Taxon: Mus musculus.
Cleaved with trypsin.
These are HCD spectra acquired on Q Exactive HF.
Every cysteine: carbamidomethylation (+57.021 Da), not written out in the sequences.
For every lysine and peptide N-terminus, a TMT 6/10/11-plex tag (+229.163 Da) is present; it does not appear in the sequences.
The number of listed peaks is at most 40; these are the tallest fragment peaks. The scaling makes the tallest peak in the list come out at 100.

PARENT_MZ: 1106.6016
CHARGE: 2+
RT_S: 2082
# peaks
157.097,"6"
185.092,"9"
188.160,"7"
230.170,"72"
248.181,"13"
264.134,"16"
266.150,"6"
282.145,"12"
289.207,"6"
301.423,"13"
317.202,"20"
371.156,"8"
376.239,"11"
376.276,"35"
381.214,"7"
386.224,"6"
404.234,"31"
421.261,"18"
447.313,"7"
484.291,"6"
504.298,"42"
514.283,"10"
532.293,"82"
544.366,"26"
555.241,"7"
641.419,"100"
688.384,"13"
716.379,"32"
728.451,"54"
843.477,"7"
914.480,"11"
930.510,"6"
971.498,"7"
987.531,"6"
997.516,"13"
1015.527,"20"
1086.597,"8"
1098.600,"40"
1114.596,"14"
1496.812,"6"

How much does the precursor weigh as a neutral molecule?
The m/z less the proton mass (1.00728), all multiplied by 2, is 2211.189 Da.

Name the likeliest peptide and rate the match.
{"SSQPSPTTVPASDSPPAK": "99%"}

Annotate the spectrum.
{"641.42": "y4", "532.29": "b3", "230.17": "whole tag", "728.45": "y5", "504.30": "a3", "1098.60": "y9", "376.28": "y1", "716.38": "b5", "404.23": "b2", "544.37": "y3", "317.20": "b1", "1015.53": "b8", "264.13": "int PSP-H2O", "1114.60": "b9", "688.38": "a5", "997.52": "b8-H2O", "282.15": "int PSP", "376.24": "a2", "914.48": "b7", "514.28": "b3-H2O", "185.09": "int PS", "1086.60": "a9", "371.16": "int PASD", "843.48": "y6", "555.24": "int PASDSP", "447.31": "y2", "266.15": "int PPA", "386.22": "b2-H2O", "930.51": "y7", "987.53": "a8", "289.21": "a1", "157.10": "int PS-CO", "1496.81": "y13"}

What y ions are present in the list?
y1, y2, y3, y4, y5, y6, y7, y9 and y13.

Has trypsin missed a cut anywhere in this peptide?
None present.

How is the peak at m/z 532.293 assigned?
m/z 532.293 represents b3, namely the first 3 residues (SSQ), charge 1+.